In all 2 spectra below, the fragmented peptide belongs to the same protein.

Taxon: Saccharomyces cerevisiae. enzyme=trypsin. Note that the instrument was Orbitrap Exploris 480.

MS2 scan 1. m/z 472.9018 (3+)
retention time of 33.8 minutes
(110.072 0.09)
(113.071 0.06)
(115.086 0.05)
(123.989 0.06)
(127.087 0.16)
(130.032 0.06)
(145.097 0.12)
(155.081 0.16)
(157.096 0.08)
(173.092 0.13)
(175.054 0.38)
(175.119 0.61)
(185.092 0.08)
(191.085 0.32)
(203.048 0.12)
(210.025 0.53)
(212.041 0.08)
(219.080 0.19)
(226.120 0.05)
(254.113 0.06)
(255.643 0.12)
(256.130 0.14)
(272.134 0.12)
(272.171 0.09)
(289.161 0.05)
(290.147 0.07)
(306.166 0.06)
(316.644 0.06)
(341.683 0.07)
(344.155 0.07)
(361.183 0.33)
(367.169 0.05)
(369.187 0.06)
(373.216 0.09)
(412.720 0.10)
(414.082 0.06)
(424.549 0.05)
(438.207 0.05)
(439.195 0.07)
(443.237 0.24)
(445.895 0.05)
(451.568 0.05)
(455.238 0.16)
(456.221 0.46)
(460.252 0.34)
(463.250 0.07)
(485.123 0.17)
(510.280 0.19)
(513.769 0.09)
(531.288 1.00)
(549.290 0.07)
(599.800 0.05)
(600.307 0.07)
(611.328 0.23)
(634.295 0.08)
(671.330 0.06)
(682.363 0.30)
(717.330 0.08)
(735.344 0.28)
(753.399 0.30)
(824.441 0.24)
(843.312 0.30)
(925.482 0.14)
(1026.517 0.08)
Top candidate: M[Oxidation]ATATTAAATHTPR (prob. 0.99)
Identified fragments: 110.072 (Imm-H), 155.081 (b2-CH4SO), 175.119 (y1), 191.085 (a2), 219.080 (b2), 255.643 (y4^2), 256.130 (b3-CH4SO), 272.171 (y2), 306.166 (y5^2), 341.683 (y6^2), 373.216 (y3), 412.720 (y8^2), 451.568 (precursor-CH4SO^3), 463.250 (y9^2), 510.280 (y4), 513.769 (y10^2), 549.290 (y11^2), 611.328 (y5), 682.363 (y6), 717.330 (b8-H2O), 735.344 (b8), 753.399 (y7), 824.441 (y8), 925.482 (y9), 1026.517 (y10)

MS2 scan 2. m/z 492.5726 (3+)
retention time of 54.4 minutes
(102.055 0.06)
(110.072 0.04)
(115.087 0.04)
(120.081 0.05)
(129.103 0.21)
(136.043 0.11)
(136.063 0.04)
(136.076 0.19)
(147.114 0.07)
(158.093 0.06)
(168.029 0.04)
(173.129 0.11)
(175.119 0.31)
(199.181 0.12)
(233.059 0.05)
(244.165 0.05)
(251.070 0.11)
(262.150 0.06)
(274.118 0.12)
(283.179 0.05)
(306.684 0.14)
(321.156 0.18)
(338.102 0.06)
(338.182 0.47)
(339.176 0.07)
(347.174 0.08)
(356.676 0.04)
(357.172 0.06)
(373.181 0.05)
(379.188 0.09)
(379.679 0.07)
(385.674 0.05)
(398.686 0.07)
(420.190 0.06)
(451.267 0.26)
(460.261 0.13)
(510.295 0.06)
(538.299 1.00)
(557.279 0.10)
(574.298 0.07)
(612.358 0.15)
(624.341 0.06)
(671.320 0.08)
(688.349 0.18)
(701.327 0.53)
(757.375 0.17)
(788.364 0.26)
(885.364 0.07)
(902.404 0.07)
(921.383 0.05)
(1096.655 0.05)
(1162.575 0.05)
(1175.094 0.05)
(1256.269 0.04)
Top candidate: KAM[Oxidation]LNNSM[Dioxidation]SLYR (prob. 0.90)
Identified fragments: 136.076 (Imm-Y), 158.093 (y1-NH3), 175.119 (y1), 233.059 (internal SM[Dioxidation]-H2O), 251.070 (internal SM[Dioxidation]), 283.179 (b3-CH4SO), 321.156 (y2-NH3), 338.102 (internal SM[Dioxidation]S), 338.182 (y2), 347.174 (b3), 379.188 (b7-H2O^2), 379.679 (b7-NH3^2), 385.674 (y6-H2O^2), 451.267 (y3), 460.261 (b4), 538.299 (y4), 557.279 (b5-NH3), 574.298 (b5), 671.320 (b6-NH3), 688.349 (b6), 701.327 (y5), 757.375 (b7-H2O), 788.364 (y6), 885.364 (y7-NH3), 902.404 (y7), 921.383 (b8-NH3)

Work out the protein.
Succinate dehydrogenase [ubiquinone] iron-sulfur subunit, mitochondrial (SDH2, P21801).

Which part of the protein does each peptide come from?
MATATTAAATHTPR (19-32), KAMLNNSMSLYR (224-235).

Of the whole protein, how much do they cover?
26 of the 266 residues, or 10%.